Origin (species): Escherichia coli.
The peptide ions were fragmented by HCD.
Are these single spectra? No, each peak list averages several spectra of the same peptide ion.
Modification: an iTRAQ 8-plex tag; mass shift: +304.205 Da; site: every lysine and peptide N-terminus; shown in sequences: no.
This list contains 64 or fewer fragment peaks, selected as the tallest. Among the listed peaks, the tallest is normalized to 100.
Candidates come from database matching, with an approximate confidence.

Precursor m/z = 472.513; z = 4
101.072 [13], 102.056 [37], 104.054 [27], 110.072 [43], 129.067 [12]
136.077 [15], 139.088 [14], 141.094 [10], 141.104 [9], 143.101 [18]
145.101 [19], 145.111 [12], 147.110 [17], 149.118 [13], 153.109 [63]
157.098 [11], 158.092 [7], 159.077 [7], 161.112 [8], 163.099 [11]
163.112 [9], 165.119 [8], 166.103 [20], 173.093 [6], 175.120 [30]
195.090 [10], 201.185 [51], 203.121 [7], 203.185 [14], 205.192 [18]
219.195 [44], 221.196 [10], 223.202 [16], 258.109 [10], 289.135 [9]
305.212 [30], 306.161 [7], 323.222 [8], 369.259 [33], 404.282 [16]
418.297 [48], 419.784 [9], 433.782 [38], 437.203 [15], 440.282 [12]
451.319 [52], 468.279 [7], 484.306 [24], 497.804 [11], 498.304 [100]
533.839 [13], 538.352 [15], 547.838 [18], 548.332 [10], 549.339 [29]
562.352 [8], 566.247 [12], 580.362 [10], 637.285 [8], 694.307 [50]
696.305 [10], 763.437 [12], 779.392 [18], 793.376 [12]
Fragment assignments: 498.304 b3(2+) | 694.307 y6 | 433.782 b2(2+) | 102.056 Imm-E | 369.259 b1(2+) | 305.212 cleaved tag | 175.120 y1 | 104.054 Imm-M | 547.838 b4(2+) | 437.203 y3 | 566.247 y4 | 793.376 y7 | 258.109 int GAE | 548.332 b4(2+) iso1 | 289.135 y2-NH3 | 637.285 y5 | 158.092 y1-NH3 | 306.161 y2
Likeliest peptide: KEEVVGAEMMR [99%]
Modified residues: only the fixed ones; Intensity explained: 36%; Bond coverage: 10 of 10; Protein: Protein translocase subunit SecA (secA, P10408); Position in protein: 750-760; Order taken from the database: none